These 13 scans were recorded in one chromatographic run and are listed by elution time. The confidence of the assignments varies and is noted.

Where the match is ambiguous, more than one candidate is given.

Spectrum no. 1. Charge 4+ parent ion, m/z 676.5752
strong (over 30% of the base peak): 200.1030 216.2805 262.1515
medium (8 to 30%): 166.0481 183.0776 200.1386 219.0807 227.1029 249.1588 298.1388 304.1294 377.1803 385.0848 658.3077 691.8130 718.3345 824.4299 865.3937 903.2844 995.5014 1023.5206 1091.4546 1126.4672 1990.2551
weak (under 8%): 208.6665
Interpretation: AQLEQREPAPEAPGESQQHELDSR picked at isotope +1 (tentative)
Ion assignments: 183.08 b2-17; 200.10 b2; 227.10 int. EP; 262.15 y2; 298.14 int. EPA; 377.18 y3; 691.81 y12^2; 718.33 y13-18^2; 1023.52 b9

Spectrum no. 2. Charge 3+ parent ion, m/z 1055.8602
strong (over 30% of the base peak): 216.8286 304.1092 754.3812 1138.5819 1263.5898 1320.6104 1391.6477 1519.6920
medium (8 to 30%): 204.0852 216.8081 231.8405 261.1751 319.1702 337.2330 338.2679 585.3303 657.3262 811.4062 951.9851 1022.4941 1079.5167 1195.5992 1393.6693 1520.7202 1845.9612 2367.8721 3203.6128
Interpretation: no confident match

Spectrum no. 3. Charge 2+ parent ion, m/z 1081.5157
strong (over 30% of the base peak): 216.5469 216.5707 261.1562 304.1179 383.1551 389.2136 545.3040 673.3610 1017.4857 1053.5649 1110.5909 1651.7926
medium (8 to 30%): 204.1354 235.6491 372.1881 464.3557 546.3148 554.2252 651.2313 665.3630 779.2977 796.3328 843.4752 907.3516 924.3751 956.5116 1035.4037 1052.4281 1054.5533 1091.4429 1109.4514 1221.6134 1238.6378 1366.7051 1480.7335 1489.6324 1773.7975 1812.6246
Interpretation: GAP(ox)GPDGNNGAQGPP(ox)GLQGVQGGK (leaning)
Ion assignments: 204.14 y2; 261.16 y3; 372.19 y4-17; 383.16 int. P(ox)GPD; 389.21 y4; 545.30 y6; 673.36 y7; 779.30 b9-17; 796.33 b9; 843.48 y9; 907.35 b11-17; 924.38 b11; 956.51 y10; 1017.49 y22^2; 1035.40 b12-17; 1052.43 b12; 1053.56 y11; 1091.44 b13-18; 1109.45 b13; 1110.59 y12; 1221.61 y13-17; 1238.64 y13; 1366.71 y15; 1480.73 y16; 1651.79 y18; 1773.80 b20

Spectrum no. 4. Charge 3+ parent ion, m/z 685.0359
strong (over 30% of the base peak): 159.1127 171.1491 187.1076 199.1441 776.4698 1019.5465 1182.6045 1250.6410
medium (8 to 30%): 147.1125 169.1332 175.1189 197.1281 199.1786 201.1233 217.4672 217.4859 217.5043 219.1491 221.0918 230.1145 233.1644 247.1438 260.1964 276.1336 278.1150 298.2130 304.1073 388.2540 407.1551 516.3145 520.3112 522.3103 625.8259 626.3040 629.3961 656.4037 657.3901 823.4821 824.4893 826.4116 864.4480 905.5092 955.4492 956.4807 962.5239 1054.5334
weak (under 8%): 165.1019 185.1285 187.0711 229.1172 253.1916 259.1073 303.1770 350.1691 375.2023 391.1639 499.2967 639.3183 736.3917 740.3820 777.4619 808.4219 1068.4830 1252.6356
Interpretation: VVVFQTQPVVESLGHEGAR picked at isotope +1 (confident)
Bond coverage: 10 of 18
Protein match: Transmembrane protein 59-like (TMEM59L, Q0VCT2)
Order taken from the database: F4-Q5, T6-Q7, P8-V9, S12-L13, G14-E16, G17-A18
Ion assignments: 171.15 a2; 175.12 y1; 199.14 b2; 276.13 y5-18^2; 298.21 b3; 303.18 y3; 375.20 int. VFQ; 625.83 y12^2; 626.30 y6; 740.38 y14^2; 808.42 y8-18; 826.41 y8; 955.45 y9; 1054.53 y10; 1250.64 y12

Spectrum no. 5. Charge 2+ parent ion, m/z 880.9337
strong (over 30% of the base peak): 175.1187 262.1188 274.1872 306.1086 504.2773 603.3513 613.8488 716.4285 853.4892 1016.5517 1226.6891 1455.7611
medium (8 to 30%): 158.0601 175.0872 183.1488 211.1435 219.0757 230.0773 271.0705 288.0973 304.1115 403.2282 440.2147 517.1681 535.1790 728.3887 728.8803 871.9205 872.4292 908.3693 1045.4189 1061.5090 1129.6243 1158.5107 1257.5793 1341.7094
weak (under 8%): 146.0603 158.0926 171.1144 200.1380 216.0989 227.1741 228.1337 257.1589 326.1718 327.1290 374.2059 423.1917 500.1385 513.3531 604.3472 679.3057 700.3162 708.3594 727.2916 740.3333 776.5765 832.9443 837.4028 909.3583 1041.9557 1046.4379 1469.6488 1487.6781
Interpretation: SW(diox)NDPLYHLVTEVR (fairly confident)
Bond coverage: 12 of 13
Order taken from the database: S1-W2
Ion assignments: 158.09 y1-17; 175.12 y1; 183.15 int. PL-28; 211.14 int. PL; 230.08 int. ND; 257.16 y2-17; 274.19 y2; 288.10 b2-18; 306.11 b2; 326.17 int. DPL; 327.13 int. NDP; 374.21 int. PLY; 403.23 y3; 440.21 int. NDPL; 504.28 y4; 517.17 b4-18; 535.18 b4; 603.35 y5; 613.85 y10^2; 716.43 y6; 728.39 y12^2; 853.49 y7; 871.92 precursor-18^2; 872.43 precursor-17^2; 908.37 b7; 1016.55 y8; 1129.62 y9; 1158.51 b9; 1226.69 y10; 1257.58 b10; 1341.71 y11; 1455.76 y12; 1469.65 b12-18; 1487.68 b12

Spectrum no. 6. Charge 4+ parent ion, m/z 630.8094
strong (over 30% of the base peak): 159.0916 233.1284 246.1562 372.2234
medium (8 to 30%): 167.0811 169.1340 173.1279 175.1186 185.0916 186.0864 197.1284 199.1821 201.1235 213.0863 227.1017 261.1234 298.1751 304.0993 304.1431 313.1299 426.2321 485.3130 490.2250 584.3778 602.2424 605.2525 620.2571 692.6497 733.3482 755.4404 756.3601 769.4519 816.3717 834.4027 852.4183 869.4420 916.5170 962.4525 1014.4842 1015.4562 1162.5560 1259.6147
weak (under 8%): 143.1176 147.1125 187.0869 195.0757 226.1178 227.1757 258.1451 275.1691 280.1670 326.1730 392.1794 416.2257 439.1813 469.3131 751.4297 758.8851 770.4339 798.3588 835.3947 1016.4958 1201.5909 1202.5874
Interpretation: ETEPYPVWSGLPSLQTKDEDAR picked at isotope +2 (confident)
Bond coverage: 10 of 21
Order taken from the database: E1-Y5, P6-V7, S9-L14, E19-D20
Ion assignments: 159.09 W immonium; 175.12 y1; 213.09 b2-18; 246.16 y2; 258.15 int. SGL; 280.17 int. LPS-18; 298.18 int. LPS; 426.23 int. PSLQ; 439.18 b4-18; 490.23 y4; 602.24 b5-18; 605.25 y5; 620.26 b5; 733.35 y6; 758.89 y14^2; 798.36 b7-18; 816.37 b7; 834.40 y7; 962.45 y8; 1259.61 precursor^2

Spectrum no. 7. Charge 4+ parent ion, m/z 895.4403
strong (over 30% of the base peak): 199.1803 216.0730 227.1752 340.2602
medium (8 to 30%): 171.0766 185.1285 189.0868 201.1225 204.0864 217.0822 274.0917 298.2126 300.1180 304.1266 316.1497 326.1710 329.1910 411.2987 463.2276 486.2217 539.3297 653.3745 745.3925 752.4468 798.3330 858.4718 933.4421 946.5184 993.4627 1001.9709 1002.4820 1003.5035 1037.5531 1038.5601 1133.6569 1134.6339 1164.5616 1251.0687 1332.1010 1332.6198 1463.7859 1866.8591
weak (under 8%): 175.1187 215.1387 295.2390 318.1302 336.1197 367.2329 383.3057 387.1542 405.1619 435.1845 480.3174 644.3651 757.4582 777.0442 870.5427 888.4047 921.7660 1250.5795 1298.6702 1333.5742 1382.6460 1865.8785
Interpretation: LLLASTSEVYGDPEVHPQTEDYWGHVNPIGPR picked at isotope +2 (fairly confident)
Bond coverage: 15 of 31
Protein match: UDP-glucuronic acid decarboxylase 1 (UXS1, A0AAA9T394)
Order taken from the database: S5-T6, S7-V9, G11-D12, P13-V15, P17-W23, G24-H25, P28-I29, G30-P31
Ion assignments: 171.08 int. ST-18; 175.12 y1; 185.13 int. LA; 189.09 int. ST; 199.18 a2; 217.08 int. SE; 227.18 b2; 298.21 int. LLA; 300.12 int. TSE-18; 316.15 int. SEV; 318.13 int. TSE; 326.17 int. PEV; 329.19 y3; 336.12 int. YGD; 340.26 b3; 405.16 int. STSE; 411.30 b4; 435.18 int. VYGD; 463.23 int. PEVH; 480.32 b5-18; 539.33 y5; 653.37 y6; 752.45 y7; 888.40 y23^3; 933.44 y16^2; 946.52 y9; 993.46 y26^3; 1001.97 y17^2; 1164.56 y20^2; 1250.58 y22^2; 1332.10 y23^2; 1865.88 y16

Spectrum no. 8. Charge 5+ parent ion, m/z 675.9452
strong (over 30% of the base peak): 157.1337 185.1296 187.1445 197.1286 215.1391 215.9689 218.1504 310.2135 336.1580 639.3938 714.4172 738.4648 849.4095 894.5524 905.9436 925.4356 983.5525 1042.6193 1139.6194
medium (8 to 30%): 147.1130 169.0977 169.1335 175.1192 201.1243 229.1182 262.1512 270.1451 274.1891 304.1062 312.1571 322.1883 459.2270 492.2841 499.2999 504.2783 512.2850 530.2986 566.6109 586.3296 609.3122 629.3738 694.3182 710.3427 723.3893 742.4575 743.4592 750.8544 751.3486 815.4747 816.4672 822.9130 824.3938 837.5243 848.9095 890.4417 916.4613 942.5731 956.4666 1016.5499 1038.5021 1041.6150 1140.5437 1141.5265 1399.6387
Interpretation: ALAYQHSPSTYIDLAVDEHGLWAIHSGPGIR picked at isotope +1 (tentative)
Ion assignments: 157.13 a2; 175.12 y1; 185.13 b2; 499.30 y5; 586.33 y6; 723.39 y7; 822.91 y15^2; 1038.50 b10-18

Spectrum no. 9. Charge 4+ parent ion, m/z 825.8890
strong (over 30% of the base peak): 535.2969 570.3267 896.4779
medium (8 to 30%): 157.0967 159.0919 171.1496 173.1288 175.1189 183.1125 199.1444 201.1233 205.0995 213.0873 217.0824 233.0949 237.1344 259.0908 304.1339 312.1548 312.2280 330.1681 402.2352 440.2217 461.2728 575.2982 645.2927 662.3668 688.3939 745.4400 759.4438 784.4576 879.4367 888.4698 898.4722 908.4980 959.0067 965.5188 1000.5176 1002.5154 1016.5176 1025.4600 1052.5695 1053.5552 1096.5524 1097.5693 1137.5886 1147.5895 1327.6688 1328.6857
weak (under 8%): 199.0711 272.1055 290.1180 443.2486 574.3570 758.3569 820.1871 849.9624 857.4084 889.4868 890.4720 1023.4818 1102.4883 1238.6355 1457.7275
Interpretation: VHGQLPLYGMTMEESEEEWGVPHC(cam)LTLR picked at isotope +2 (fairly confident)
Bond coverage: 11 of 27
Protein match: FERM, ARHGEF and pleckstrin domain-containing protein 1 (FARP1, A0ABI0P3S2)
Order taken from the database: V1-H2, G3-L5, P6-L7, T11-E18, G20-V21, P22-H23, C24-L27
Ion assignments: 159.09 W immonium; 175.12 y1; 237.13 b2; 272.11 int. GMT-18; 290.12 int. GMT; 440.22 y7-17^2; 535.30 b5; 662.37 y5; 745.44 b7; 879.44 y7-17; 896.48 y7; 908.50 b8; 965.52 b9; 1052.57 y9; 1096.55 b10; 1238.64 y10

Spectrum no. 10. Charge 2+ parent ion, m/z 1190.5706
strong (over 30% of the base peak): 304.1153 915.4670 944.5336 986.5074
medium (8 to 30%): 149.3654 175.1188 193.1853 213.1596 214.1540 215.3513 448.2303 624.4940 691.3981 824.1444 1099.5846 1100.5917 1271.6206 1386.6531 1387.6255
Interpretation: LVATDGAFSMDGDIAPLQEIC(cam)R picked at isotope +1 (fairly confident)
Bond coverage: 8 of 21
Protein match: 2-amino-3-ketobutyrate coenzyme A ligase, mitochondrial (GCAT, Q0P5L8)
Order taken from the database: L1-V2, A3-M10, G12-D13, P16-E19, I20-C21
Ion assignments: 175.12 y1; 213.16 b2; 448.23 y3; 915.47 y7; 986.51 y8; 1099.58 y9; 1100.59 y9 iso1; 1271.62 y11; 1386.65 y12

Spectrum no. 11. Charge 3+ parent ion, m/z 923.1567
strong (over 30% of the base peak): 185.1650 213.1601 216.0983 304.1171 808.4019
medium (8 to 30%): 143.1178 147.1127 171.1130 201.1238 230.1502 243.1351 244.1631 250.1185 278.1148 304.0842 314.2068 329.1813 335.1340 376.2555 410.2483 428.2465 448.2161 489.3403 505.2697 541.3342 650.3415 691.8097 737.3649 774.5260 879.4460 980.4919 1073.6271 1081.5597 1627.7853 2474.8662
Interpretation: IVTNLGLQWLEYM(ox)DGQATNLITKK picked at isotope +2 (fairly confident)
Bond coverage: 9 of 23
Protein match: Fraser extracellular matrix complex subunit 1 (FRAS1, F1N740)
Order taken from the database: I1-V2, G6-L10, E11-D14, G15-L20, T22-K23
Ion assignments: 147.11 y1; 185.17 a2; 213.16 b2; 314.21 b3; 329.18 int. TNL; 376.26 y3; 428.25 b4; 489.34 y4; 541.33 b5; 1073.63 y10; 1627.79 y14

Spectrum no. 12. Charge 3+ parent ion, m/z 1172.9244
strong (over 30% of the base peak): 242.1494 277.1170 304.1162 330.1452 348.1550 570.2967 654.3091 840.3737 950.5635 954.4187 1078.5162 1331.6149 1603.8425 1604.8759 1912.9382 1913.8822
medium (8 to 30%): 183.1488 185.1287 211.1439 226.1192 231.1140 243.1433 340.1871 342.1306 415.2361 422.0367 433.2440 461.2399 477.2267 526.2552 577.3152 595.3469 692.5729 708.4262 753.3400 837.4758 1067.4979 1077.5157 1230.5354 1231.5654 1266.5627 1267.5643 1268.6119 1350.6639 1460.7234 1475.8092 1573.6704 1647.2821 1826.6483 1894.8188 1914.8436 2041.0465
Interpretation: NKPGLEVVLPEDALQPLENQTYLNSFEENSK picked at isotope +1 (fairly confident)
Bond coverage: 12 of 30
Protein match: A-kinase anchoring protein 9 (AKAP9, A0A3Q1MK49)
Order taken from the database: N1-K2, P3-V8, P10-A13, P16-Q20, T21-Y22, F26-E27, E28-K31
Ion assignments: 226.12 b2-17; 243.14 b2; 340.19 int. LPE; 342.13 int. PED; 477.23 y4; 595.35 int. PGLEVV; 654.31 int. PEDALQ; 753.34 y6; 837.48 b8; 840.37 y7; 950.56 b9; 954.42 y8; 1067.50 y9; 1077.52 y18^2; 1331.61 y11; 1475.81 b14; 1603.84 b15

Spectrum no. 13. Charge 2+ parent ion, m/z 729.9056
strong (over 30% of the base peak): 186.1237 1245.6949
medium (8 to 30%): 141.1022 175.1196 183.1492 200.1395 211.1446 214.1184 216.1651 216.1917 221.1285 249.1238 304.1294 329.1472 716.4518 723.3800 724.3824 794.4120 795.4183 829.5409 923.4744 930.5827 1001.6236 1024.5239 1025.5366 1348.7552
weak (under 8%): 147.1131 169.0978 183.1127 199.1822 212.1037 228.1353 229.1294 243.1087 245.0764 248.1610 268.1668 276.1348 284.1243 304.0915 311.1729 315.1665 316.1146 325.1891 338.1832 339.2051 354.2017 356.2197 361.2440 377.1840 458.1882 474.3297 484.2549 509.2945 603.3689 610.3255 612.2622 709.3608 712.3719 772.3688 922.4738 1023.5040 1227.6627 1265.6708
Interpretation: (cam)-GVDEATIIEILTK (leaning)
Ion assignments: 147.11 y1; 186.12 a2; 214.12 b2; 248.16 y2; 316.11 int. DEA; 329.15 b3; 356.22 int. IIE; 361.24 y3; 458.19 b4; 474.33 y4; 603.37 y5; 612.26 b6-18; 716.45 y6; 829.54 y7; 930.58 y8; 1001.62 y9; 1245.69 y11

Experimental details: The sample was obtained from Bos taurus. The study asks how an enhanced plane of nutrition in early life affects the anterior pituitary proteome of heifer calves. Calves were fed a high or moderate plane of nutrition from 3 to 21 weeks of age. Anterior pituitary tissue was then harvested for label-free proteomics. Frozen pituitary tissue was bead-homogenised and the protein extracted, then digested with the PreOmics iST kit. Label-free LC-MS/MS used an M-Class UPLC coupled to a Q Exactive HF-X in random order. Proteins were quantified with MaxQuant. Sample conditions: material: anterior pituitary; time: 21 weeks of age. Cleavage enzyme: trypsin. The fragments were produced by HCD.